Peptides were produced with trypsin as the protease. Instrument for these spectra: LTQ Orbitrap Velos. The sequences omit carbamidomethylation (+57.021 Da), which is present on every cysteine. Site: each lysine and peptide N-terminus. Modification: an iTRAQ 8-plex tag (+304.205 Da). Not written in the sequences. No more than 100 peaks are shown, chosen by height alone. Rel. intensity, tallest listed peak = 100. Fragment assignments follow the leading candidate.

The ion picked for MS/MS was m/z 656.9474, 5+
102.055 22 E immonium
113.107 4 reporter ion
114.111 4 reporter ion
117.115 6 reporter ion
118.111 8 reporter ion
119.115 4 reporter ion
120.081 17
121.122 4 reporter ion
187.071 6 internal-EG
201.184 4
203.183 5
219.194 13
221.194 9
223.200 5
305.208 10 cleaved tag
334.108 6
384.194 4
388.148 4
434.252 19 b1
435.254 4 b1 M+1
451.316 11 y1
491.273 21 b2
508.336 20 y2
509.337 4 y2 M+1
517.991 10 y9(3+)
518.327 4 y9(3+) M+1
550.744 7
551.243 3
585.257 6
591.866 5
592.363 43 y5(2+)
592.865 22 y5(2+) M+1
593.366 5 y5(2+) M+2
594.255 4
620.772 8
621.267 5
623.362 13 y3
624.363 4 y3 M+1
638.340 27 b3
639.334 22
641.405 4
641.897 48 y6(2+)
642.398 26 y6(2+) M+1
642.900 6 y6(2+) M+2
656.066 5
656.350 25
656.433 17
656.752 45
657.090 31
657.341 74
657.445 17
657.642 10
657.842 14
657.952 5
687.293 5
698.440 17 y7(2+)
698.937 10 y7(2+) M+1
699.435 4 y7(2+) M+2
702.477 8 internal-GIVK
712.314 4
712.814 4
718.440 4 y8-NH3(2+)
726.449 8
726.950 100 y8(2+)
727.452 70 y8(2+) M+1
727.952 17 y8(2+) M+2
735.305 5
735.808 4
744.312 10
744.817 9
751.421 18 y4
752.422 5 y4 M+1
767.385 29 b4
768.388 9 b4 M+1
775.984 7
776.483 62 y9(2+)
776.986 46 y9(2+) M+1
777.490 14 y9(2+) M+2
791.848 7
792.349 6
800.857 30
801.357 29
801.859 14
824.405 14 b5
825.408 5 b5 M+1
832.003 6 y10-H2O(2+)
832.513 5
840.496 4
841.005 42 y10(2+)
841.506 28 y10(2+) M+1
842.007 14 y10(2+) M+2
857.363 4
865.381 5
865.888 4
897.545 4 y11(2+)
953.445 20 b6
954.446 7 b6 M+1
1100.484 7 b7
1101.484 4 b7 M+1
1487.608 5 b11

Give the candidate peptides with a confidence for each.
EGFEGEM(ox)SADNIEVGIVKQDGK, near certain, 99%